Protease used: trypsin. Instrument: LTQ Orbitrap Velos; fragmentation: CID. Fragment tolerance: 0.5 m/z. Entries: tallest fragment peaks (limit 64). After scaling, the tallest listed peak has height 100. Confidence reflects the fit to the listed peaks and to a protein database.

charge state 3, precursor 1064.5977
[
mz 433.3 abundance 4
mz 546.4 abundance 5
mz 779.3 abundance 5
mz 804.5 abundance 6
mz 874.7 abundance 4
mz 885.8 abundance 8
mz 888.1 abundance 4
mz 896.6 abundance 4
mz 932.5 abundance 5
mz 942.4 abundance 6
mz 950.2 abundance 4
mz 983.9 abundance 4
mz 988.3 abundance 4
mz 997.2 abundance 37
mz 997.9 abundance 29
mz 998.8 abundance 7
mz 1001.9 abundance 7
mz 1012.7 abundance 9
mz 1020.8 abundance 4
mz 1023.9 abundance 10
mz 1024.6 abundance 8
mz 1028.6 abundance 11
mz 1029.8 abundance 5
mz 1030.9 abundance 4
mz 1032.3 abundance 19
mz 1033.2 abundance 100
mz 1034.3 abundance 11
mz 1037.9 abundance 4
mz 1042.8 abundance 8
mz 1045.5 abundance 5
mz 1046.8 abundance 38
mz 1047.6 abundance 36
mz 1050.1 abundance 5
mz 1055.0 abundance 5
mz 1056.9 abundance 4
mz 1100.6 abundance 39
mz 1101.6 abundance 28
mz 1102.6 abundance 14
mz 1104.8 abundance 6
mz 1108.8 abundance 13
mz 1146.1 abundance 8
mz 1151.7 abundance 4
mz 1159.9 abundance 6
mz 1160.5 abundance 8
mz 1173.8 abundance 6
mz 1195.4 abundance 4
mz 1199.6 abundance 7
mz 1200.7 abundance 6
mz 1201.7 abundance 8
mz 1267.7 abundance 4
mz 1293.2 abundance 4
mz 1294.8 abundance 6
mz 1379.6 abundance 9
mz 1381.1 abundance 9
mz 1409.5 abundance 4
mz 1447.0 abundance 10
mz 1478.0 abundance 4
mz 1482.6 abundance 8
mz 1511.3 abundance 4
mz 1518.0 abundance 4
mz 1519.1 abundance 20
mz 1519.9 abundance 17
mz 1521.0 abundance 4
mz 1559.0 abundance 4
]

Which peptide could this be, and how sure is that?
{"[+229.1629]-ASSTC[+125.0477]QLTFENVK[+229.1629]VPETNILGK[+229.1629]": "high"}

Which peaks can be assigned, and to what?
433.3 [y2] | 546.4 [y3] | 804.5 [b5] | 874.7 [y6] | 885.8 [y12 2+] | 932.5 [b6] | 950.2 [y13 2+] | 997.2 [b13 2+] | 1023.9 [y14 2+] | 1028.6 [b7-NH3] | 1029.8 [b7-NH3 isotope] | 1045.5 [b7] | 1046.8 [b14 2+] | 1100.6 [y8] | 1101.6 [y8 isotope] | 1159.9 [b16 2+] | 1199.6 [y9] | 1200.7 [y9 isotope]

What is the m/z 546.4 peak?
For m/z 546.4, the assignment is y3: the last 3 residues (LGK), charge 1+.

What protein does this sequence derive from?
Short/branched chain specific acyl-CoA dehydrogenase, mitochondrial (Acadsb, Q9DBL1), residues 257 to 278.

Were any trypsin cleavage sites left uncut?
Missed cleavages: 1; C-terminal to K13.